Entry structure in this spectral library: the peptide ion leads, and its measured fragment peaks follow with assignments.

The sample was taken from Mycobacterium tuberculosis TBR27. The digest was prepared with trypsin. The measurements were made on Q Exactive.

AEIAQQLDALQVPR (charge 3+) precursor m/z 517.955
129.066|5 136.076|50 155.082|11 157.134|14 [int(IA-CO)] 173.092|35 [a2] 175.119|29 [y1] 183.076|5 [b2-H2O] 185.129|11 [int(IA)]
187.071|8 [int(DA)] 197.129|7 [int(VP)] 200.103|18 [int(AQ)] 201.087|55 [b2] 201.124|5 [int(LD-CO)] 212.139|6 225.123|6 228.134|6 [int(QV)]
229.117|9 [int(LD)] 239.114|8 240.097|12 241.148|6 242.150|14 [int(QL)] 255.145|44 [y2-NH3] 257.126|10 [int(QQ)] 263.139|93
272.172|64 [y2] 299.061|8 300.155|10 [int(LDA)] 304.130|7 311.137|8 313.187|16 [int(IAQ)] 314.170|31 [b3] 322.140|6
328.160|12 [int(AQQ)] 342.174|5 357.176|8 [int(QLD)] 359.204|18 371.240|46 [y3] 385.207|18 [b4] 411.190|6 421.207|6
424.219|5 441.248|9 [int(IAQQ)] 472.287|30 481.286|15 [y4-H2O] 482.273|22 [y4-NH3] 499.298|100 [y4] 513.268|11 [b5] 530.292|7
549.268|7 601.333|10 612.384|35 [y5] 624.306|6 641.327|10 [b6] 658.351|38 662.350|7 683.419|54 [y6]
781.428|5 798.446|60 [y7] 821.414|29 869.438|6 [b8] 892.455|6 911.526|15 [y8] 940.472|5 [b9] 1039.588|7 [y9]
Certainty: confident, 99%